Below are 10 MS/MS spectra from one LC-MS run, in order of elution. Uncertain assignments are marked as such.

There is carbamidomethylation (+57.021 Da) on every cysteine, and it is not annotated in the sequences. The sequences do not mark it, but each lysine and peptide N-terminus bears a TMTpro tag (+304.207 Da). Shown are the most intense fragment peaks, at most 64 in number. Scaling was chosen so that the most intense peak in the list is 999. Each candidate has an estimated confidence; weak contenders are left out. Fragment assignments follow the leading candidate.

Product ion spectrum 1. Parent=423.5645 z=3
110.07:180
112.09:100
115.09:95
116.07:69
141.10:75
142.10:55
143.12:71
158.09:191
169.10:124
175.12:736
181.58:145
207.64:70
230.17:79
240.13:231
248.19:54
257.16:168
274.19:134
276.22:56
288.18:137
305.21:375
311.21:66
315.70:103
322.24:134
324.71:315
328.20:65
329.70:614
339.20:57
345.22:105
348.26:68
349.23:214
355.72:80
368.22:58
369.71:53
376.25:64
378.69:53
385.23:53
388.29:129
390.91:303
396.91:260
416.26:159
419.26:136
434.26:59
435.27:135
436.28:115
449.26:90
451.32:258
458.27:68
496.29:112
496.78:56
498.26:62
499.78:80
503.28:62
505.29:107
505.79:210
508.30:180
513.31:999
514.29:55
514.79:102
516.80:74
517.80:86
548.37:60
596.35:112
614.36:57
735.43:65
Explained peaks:
175.12 → y1 +R
274.19 → y2 +V
345.22 → y3 +A
416.26 → y4 +A
513.31 → y5 +P
257.16 → y5^2+
419.26 → b1 +N
288.18 → b2^2+ +R
378.69 → b3^2+ +T(ph)
498.26 → b6^2+ +PAA
158.09 → y1-NH3
328.20 → y3-NH3
496.29 → y5-NH3
596.35 → y6-H3PO4
329.70 → b3-H3PO4^2+
449.26 → b6-H3PO4^2+
390.91 → prec-H3PO4^3+
141.10 → int PA-CO
169.10 → int PA
240.13 → int PAA
339.20 → int PAAV
112.09 → imm. R-NH3
305.21 → whole tag
Interpretation: NRT(ph)PAAVR - 99%
Calculated monoisotopic mass: 1267.6723 Da; Bonds covered: 7 of 7

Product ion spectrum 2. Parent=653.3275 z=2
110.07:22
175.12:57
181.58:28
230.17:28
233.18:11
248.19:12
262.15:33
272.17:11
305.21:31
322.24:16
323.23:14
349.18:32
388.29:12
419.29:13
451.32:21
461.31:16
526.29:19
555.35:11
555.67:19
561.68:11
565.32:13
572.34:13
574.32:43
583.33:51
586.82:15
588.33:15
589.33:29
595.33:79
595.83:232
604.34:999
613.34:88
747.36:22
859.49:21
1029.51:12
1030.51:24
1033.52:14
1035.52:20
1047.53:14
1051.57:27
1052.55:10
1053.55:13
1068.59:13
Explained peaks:
175.12 → y1 +R
262.15 → y2 +S
349.18 → y3 +S
461.31 → b1 +R
747.36 → y7-H3PO4
859.49 → b5-H3PO4
604.34 → prec-H3PO4^2+
305.21 → whole tag
Interpretation: RS(ph)ISESSR - 55%; alternatively RSIS(ph)ESSR - 40%
The fragments leave the site open.

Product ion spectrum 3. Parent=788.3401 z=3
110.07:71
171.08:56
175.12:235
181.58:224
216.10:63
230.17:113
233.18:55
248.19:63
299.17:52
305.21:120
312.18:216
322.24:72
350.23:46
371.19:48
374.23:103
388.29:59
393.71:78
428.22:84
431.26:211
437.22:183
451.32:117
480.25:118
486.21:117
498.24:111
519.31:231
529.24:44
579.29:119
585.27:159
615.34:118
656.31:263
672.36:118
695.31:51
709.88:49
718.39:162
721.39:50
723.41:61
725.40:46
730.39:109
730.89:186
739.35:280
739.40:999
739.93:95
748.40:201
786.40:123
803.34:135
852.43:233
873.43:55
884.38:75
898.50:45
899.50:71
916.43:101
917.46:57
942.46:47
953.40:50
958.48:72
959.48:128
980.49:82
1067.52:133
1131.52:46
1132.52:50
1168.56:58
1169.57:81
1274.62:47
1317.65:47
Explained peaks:
175.12 → y1 +R
312.18 → y2 +H
498.24 → y4 +GE
585.27 → y5 +S
656.31 → y6 +A
803.34 → y7 +M(ox)
916.43 → y8 +L
1131.52 → y10 +SQ
529.24 → b2 +S(ph)G
884.38 → b6
739.35 → y7-CH4SO
852.43 → y8-CH4SO
980.49 → y9-CH4SO
1067.52 → y10-CH4SO
1168.56 → y11-CH4SO
431.26 → b2-H3PO4
615.34 → b4-H3PO4
695.31 → b4-H2O
672.36 → b5-H3PO4
786.40 → b6-H3PO4
873.43 → b7-H3PO4
953.40 → b7-H2O
216.10 → int ASG
110.07 → imm. H
305.21 → whole tag
1132.52 → y10 isotope
1169.57 → y11-CH4SO isotope
Interpretation: S(ph)GPSGNSCTSQLM(ox)ASGEHR - 98%
Calculated monoisotopic mass: 2362.0004 Da; Bonds covered: 10 of 18

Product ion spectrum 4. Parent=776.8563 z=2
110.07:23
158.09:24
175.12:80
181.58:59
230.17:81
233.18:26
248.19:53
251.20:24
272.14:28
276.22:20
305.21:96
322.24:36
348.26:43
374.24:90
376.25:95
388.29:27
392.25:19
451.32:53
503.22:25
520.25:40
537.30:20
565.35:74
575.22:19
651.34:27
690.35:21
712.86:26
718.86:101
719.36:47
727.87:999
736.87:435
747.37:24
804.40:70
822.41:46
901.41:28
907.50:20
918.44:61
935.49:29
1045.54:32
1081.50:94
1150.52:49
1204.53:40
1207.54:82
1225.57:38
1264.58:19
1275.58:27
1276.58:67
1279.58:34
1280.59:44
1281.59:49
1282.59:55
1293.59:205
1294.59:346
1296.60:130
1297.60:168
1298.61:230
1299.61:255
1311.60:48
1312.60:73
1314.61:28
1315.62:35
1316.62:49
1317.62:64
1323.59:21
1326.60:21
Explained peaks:
175.12 → y1 +R
520.25 → y5
690.35 → y7 +GI
747.37 → y8 +G
804.40 → y9 +G
918.44 → y10 +N
1081.50 → y11 +Y
158.09 → y1-NH3
272.14 → y2-NH3
503.22 → y5-NH3
901.41 → y10-NH3
537.30 → b2-H3PO4
651.34 → b3-H3PO4
822.41 → b6-H3PO4
935.49 → b7-H3PO4
727.87 → prec-H3PO4^2+
305.21 → whole tag
Interpretation: S(ph)YNGGGIGSSNR - 99%
Calculated monoisotopic mass: 1551.7003 Da; Bonds covered: 7 of 11

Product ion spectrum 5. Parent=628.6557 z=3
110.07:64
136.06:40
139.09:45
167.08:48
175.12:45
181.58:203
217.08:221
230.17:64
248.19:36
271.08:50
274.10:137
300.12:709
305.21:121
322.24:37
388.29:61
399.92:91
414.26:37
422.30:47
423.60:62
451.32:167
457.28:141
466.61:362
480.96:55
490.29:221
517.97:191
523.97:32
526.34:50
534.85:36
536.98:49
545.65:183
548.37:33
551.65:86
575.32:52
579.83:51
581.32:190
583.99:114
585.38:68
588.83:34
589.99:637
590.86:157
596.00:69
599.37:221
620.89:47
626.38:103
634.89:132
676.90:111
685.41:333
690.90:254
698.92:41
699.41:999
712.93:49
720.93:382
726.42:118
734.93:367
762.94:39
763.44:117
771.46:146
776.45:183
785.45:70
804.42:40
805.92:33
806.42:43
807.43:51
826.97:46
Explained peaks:
422.30 → b4^2+
534.85 → b7^2+ +GPA
599.37 → b8^2+ +E
634.89 → b9^2+ +A
699.41 → b10^2+ +E
734.93 → b11^2+ +A
785.45 → b12^2+ +T
217.08 → y2-H3PO4
526.34 → b7-NH3^2+
590.86 → b8-NH3^2+
626.38 → b9-NH3^2+
690.90 → b10-NH3^2+
726.42 → b11-NH3^2+
776.45 → b12-H2O^2+
826.97 → b13-H3PO4^2+
596.00 → prec-H3PO4^3+
305.21 → whole tag
Interpretation: RLIRGPAEAEATT(ph)D - 75%; alternatively RLIRGPAEAEAT(ph)TD - 25%
The fragments leave the site open.

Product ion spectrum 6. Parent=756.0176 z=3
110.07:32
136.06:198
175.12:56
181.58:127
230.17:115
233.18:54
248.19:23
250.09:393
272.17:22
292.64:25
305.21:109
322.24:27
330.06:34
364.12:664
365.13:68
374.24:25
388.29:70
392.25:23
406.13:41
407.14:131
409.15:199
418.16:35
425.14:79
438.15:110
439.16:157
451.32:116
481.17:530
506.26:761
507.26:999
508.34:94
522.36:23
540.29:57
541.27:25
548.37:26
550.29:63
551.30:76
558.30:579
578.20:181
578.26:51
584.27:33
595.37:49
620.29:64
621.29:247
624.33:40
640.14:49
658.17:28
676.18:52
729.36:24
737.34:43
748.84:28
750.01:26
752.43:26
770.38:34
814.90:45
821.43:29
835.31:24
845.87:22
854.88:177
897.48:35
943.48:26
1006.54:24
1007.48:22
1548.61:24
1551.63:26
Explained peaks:
175.12 → y1 +R
558.30 → y5
770.38 → y7 +PD
392.25 → b1 +S
821.43 → b5
748.84 → b9^2+
854.88 → b11^2+ +PD
540.29 → y5-H2O
541.27 → y5-NH3
845.87 → b11-H2O^2+
750.01 → prec-H2O^3+
305.21 → whole tag
Interpretation: SQTAEERY(ph)FPDPTQGR - 90%
Calculated monoisotopic mass: 2265.0388 Da; Bonds covered: 5 of 15

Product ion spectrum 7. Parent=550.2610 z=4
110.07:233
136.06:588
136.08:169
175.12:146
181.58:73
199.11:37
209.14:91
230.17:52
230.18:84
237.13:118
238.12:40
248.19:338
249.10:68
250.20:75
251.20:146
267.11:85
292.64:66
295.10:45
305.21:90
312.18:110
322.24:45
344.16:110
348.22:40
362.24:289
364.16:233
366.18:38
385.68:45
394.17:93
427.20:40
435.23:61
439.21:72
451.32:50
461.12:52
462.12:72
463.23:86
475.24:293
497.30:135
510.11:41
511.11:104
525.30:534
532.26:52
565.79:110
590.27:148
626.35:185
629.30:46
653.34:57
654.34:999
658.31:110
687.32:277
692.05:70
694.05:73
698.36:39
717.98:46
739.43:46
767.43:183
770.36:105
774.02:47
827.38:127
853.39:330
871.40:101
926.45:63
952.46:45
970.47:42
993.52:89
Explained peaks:
175.12 → y1 +R
312.18 → y2 +H
475.24 → y3 +Y
238.12 → y3^2+
590.27 → y4 +D
687.32 → y5 +P
344.16 → y5^2+
362.24 → b1 +G
525.30 → b2 +Y
654.34 → b3 +E
767.43 → b4 +L
993.52 → b6 +PE
565.79 → b7^2+ +H
770.36 → y6-H3PO4
385.68 → y6-H3PO4^2+
871.40 → y7-H3PO4
970.47 → y8-H3PO4
853.39 → b12-H2O^2+
497.30 → a2
626.35 → a3
739.43 → a4
209.14 → int HV-CO
237.13 → int HV
249.10 → int EH-H2O
267.11 → int EH
364.16 → int PEH
366.18 → int EHV
463.23 → int PEHV
110.07 → imm. H
136.08 → imm. Y
305.21 → whole tag
Interpretation: GYELPEHVTT(ph)PDYHR - 99%
Calculated monoisotopic mass: 2197.0166 Da; Bonds covered: 11 of 14

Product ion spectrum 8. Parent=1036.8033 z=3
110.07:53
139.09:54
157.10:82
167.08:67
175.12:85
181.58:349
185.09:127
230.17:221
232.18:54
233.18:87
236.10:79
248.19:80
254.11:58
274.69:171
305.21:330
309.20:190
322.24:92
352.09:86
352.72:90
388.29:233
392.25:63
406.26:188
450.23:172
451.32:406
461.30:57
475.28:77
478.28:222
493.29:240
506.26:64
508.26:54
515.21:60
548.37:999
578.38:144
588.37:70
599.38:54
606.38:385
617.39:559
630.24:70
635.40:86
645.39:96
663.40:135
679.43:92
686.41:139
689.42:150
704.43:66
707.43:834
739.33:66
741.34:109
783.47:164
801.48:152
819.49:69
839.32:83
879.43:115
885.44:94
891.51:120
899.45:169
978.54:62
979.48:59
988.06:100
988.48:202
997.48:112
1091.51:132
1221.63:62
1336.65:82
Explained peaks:
451.32 → y1 +K
548.37 → y2 +P
274.69 → y2^2+
899.45 → y5 +PSS(ph)
450.23 → y5^2+
406.26 → b1 +T
493.29 → b2 +S
606.38 → b3 +L
707.43 → b4 +T
891.51 → b6 +PS
978.54 → b7 +S
1221.63 → b9 +QD
1336.65 → b10 +D
617.39 → y3-H3PO4
309.20 → y3-H3PO4^2+
704.43 → y4-H3PO4
352.72 → y4-H3PO4^2+
801.48 → y5-H3PO4
475.28 → b2-H2O
588.37 → b3-H2O
689.42 → b4-H2O
578.38 → a3
679.43 → a4
157.10 → int PS-CO
167.08 → int PS-H2O
185.09 → int PS
352.09 → int PSS(ph)
515.21 → int PSSQD
630.24 → int PSSQDD
305.21 → whole tag
Interpretation: TSLTPSSQDDSNQEDDGQPSS(ph)PK - 85%
Calculated monoisotopic mass: 3107.4065 Da; Bonds covered: 11 of 22

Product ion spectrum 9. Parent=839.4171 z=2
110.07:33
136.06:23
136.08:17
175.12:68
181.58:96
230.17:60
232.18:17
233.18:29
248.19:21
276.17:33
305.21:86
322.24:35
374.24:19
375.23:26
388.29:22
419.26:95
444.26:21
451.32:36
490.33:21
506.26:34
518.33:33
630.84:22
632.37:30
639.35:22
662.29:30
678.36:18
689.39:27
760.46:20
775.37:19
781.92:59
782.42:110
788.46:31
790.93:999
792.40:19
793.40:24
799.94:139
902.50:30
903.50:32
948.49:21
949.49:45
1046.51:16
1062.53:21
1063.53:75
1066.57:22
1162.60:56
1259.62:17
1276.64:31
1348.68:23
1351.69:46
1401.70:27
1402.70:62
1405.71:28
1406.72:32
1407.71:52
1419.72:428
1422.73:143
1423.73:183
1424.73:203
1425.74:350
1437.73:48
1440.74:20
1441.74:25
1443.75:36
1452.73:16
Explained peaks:
175.12 → y1 +R
276.17 → y2 +T
375.23 → y3 +V
419.26 → b1 +N
518.33 → b2 +V
632.37 → b3 +N
689.39 → b4 +G
788.46 → b5 +V
902.50 → b6 +N
444.26 → y4-H3PO4
678.36 → y6-H3PO4
792.40 → y7-H3PO4
948.49 → y9-H3PO4
1062.53 → y10-H3PO4
490.33 → a2
760.46 → a5
136.08 → imm. Y
305.21 → whole tag
903.50 → b6 isotope
Interpretation: NVNGVNYAS(ph)VTR - 90%
Calculated monoisotopic mass: 1676.8208 Da; Bonds covered: 9 of 11

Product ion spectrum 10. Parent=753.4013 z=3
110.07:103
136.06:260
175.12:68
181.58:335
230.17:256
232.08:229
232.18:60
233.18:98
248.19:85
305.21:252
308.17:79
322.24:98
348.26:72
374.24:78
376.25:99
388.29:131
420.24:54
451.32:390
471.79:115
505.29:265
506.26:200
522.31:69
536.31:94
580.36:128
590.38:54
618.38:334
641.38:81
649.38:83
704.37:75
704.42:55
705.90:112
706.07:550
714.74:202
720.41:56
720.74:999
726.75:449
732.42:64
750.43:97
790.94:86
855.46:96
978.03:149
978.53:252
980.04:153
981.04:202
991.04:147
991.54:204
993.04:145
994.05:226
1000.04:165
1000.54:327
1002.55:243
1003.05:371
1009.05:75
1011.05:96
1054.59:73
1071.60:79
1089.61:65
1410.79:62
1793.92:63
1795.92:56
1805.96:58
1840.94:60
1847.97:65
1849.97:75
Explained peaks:
451.32 → y1 +K
580.36 → y2 +E
376.25 → b1 +A
505.29 → b2 +E
618.38 → b3 +I
471.79 → b6^2+ +PAR
1071.60 → b7 +E
536.31 → b7^2+
641.38 → b9^2+ +PL
1410.79 → b10 +E
705.90 → b10^2+
649.38 → y3-H3PO4
750.43 → y4-H3PO4
1089.61 → y7-H3PO4
1054.59 → b7-NH3
790.94 → b12-H3PO4^2+
855.46 → b13-H3PO4^2+
348.26 → a1
590.38 → a3
720.74 → prec-H3PO4^3+
305.21 → whole tag
Interpretation: AEIPAREPLETS(ph)EK - 90%; alternatively AEIPAREPLET(ph)SEK - 10%
The fragments leave the site open.
Calculated monoisotopic mass: 2257.1852 Da; Bonds covered: 9 of 13

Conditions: Biological source: Mus musculus. The study asks how the Parkinson's disease-linked LRRK2 G2019S variant, and a kinase-dead D1994A mutant, change LRRK2 substrate phosphorylation in mouse bone marrow-derived macrophages after lysosomal damage. Wild-type and mutant macrophages, untreated or treated with LLOMe, were compared by TMTpro 16-plex proteomics and phosphoproteomics with four replicates per condition. Sample conditions: material: bone marrow-derived macrophages. Digestion of the proteins employed trypsin. The fragmentation method was HCD, and the measurements were made on Orbitrap Eclipse.